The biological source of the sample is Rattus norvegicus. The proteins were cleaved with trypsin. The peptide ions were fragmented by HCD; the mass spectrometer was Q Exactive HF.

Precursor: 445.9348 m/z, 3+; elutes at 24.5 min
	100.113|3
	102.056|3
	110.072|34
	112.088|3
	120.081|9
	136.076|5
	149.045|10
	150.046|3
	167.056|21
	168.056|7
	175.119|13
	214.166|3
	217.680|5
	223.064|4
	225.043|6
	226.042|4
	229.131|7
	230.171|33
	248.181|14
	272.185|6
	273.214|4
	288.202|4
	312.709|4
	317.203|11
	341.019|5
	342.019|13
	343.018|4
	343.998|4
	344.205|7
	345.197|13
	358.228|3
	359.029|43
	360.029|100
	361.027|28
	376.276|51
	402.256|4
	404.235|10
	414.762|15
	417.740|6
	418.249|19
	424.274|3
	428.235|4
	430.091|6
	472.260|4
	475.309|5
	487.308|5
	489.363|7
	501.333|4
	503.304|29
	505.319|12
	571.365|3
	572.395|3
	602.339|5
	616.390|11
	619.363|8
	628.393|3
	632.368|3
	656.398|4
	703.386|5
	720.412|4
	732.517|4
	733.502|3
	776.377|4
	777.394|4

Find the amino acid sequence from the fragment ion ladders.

From precursor m/z 445.9348 and charge 3+, the neutral mass comes to 1334.783 Da.

y series from the C-terminal end, starting value H2O + H+ (19.018):
y1 376.276: +357.258 = K(+229.16)
y2 505.319: +129.043 = E
y3 619.363: +114.044 = N
y4 720.412: +101.049 = T
Gap between the last y ion and the whole peptide (MH+): 615.38 = a gap that this step does not resolve

The b ladder begins at 1.007 (a proton) and is read from the N-terminus:
b1 317.203: +316.196 = S with the terminal +229.16
b2 404.235: +87.032 = S
b3 503.304: +99.069 = V
b4 616.390: +113.086 = L/I

[+229.1629]-SSVLTNEK[+229.1629] matches; calculated mass 1334.781 Da. Telling L from I takes more than these masses.

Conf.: 99%
Fragment annotation:
  102.056 imm(E)
  230.171 intact tag
  317.203 b_1
  376.276 y_1
  404.235 b_2
  475.309 a_3
  487.308 y_2-H2O
  503.304 b_3
  505.319 y_2
  602.339 y_3-NH3
  616.390 b_4
  619.363 y_3
  703.386 y_4-NH3
  720.412 y_4